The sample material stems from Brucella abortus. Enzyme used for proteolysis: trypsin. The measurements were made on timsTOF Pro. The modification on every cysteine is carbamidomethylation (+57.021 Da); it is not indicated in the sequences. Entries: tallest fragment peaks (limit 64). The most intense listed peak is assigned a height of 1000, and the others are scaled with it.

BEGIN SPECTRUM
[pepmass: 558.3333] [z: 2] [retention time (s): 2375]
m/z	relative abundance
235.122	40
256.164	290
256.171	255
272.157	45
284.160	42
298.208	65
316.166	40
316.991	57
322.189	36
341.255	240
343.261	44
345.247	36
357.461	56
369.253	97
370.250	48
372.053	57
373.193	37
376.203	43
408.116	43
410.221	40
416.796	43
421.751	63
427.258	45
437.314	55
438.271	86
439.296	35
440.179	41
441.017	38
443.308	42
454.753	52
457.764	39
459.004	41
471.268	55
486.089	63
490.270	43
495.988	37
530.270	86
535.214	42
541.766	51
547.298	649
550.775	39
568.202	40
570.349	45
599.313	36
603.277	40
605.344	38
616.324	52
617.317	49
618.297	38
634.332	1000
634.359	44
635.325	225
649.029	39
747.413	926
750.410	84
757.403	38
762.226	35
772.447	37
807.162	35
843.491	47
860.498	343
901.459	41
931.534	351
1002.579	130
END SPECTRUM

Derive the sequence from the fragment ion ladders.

For precursor m/z 558.3333 and charge 2+: neutral mass 1114.652 Da.

Series: y; read from: C-terminus; start: water plus a proton (19.018):
y2 322.189: +303.171 = perhaps F + R (order unknown)
y4 490.270: +168.081 = perhaps A + P (order unknown)
y5 547.298: +57.028 = G
y6 634.332: +87.034 = S
y7 747.413: +113.081 = L/I
y8 860.498: +113.085 = L/I
y9 931.534: +71.036 = A
y10 1002.579: +71.045 = A
Subtracting the last y ion from MH+: 113.08 = L/I

Reading the b ions from the N-terminus, with a proton (1.007) as the start:
b? 256.164: +255.157 = perhaps R + V (order unknown)
b? 369.253: +113.089 = L/I

So far the sequence reads LAALLSG{168.081}{303.171}, with masses in place of the unread parts. I and L are not distinguished.

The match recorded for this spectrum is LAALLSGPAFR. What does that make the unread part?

- PA: calculated 168.090, observed 168.081
- FR: calculated 303.170, observed 303.171
Whole peptide: calculated 1114.650 Da, measured 1114.652.

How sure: very high, 99%
Fragment assignments: {"b_3": 256.164, "internal PAF": 316.166, "y_2": 322.189, "a_4": 341.255, "b_4": 369.253, "y_3-17": 376.203, "y_8-18^2": 421.751, "y_9-17^2": 457.764, "y_4": 490.270, "y_5-17": 530.270, "y_5": 547.298, "y_6-18": 616.324, "y_6": 634.332, "y_7": 747.413, "y_8": 860.498, "y_9": 931.534, "y_10": 1002.579}